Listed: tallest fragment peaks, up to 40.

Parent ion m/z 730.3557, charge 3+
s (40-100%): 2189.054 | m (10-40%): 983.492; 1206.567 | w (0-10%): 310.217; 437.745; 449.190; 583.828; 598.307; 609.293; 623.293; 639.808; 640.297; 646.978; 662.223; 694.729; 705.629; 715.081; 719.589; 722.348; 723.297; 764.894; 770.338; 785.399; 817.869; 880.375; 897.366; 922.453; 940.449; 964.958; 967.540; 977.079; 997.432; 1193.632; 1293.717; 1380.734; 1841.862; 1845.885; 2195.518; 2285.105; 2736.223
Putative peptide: K(lac)FAQEHVAPLVSSMDENSK [possible, 40%]; something else [possible, 60%]
Assignments: 723.297 is y6; 897.366 is y8 +SS; 449.190 is y8^2; 1206.567 is y11 +PLV; 983.492 is b8; 1193.632 is b10 +PL; 1841.862 is b16; 2189.054 is parent

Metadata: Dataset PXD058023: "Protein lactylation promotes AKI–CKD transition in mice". The sample comes from Mus musculus. Sample conditions: material: kidney. The digestion used trypsin. MS used: timsTOF Pro. The peak lists were processed by MaxQuant, which moves fragments of known charge to their 1+ m/z.